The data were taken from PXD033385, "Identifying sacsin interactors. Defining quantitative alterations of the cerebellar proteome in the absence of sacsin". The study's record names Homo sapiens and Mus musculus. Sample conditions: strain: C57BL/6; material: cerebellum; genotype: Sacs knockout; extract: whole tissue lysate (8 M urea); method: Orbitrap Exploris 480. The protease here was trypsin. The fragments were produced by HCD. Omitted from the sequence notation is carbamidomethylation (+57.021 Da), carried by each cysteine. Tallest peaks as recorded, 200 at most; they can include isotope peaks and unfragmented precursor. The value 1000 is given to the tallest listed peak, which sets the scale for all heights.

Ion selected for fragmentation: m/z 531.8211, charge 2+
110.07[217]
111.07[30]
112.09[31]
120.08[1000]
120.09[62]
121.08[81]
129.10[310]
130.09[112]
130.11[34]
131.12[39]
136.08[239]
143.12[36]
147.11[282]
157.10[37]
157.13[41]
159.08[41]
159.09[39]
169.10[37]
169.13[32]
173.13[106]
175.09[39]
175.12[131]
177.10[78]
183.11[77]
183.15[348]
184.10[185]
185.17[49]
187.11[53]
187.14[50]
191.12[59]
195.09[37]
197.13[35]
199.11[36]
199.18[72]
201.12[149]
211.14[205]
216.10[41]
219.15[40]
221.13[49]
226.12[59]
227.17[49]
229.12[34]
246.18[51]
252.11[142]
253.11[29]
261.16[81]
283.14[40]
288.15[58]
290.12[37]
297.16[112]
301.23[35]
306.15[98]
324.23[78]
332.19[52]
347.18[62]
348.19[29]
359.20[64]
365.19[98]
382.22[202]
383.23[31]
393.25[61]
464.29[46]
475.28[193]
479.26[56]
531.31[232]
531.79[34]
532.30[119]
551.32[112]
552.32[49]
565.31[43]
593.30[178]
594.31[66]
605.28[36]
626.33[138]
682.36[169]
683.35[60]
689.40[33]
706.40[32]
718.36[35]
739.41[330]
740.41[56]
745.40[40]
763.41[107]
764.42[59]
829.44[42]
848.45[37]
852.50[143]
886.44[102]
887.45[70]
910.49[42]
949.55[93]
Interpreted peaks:
- y1 +K, 147.11
- y2 +N, 261.16
- y3 +A, 332.19
- y4 +F, 479.26
- y5 +F, 626.33
- y6 +L, 739.41
- y7 +I, 852.50
- y8 +P, 949.55
- y8^2, 475.28
- b2 +IP, 211.14
- b3 +I, 324.23
- y1-18, 129.10
- y1-17, 130.09
- a2, 183.15
- internal PILFFA, 689.40
- imm(F), 120.08
- imm(F) 13C, 121.08
- y1-18 13C, 130.11
- y6 13C, 740.41
Candidate sequences:
1. IPILFFANK: high
PTMs: none; Chemical formula: C54H83N11O11; Precursor error: +0.3 ppm; Matched intensity: 41%; Measured neutral mass: 1061.628 Da